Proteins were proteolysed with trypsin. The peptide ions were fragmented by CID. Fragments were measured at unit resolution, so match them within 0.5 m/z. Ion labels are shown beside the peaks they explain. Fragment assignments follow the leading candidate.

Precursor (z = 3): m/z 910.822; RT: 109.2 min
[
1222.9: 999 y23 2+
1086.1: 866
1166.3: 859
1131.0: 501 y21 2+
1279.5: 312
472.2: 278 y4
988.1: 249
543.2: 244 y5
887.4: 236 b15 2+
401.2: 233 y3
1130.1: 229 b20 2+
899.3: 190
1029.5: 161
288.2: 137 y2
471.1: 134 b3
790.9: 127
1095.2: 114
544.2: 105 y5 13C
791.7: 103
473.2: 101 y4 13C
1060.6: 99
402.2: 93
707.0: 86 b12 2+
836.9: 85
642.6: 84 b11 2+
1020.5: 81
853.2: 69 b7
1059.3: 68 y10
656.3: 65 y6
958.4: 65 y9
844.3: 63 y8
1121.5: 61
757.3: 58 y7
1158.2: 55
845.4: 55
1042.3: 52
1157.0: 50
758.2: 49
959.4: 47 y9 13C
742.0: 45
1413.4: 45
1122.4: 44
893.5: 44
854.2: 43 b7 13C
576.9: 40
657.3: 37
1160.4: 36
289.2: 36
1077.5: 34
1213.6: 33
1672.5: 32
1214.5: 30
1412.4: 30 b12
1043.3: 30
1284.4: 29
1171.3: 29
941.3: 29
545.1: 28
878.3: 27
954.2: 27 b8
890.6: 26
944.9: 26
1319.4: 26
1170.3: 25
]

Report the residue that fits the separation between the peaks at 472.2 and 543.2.
Spacing 71.0 -> alanine (A), residue mass 71.0.

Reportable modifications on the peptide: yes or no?
Yes. To be listed: a TMT 6/10/11-plex tag on the N-terminus and carbamidomethylation on C13.

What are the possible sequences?
1. (tmt)-GALPEGVTSELEC(cam)VTNSTLAAIIR: very high

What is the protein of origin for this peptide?
Actin-binding protein WASF3 (Wasf3, Q8VHI6), residues 16 to 39.

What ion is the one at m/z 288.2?
The identity of the m/z 288.2 peak is y2: the last 2 residues (IR), charge 1+.

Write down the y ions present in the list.
y2, y3, y4, y5, y6, y7, y8, y9, y10, y21 and y23.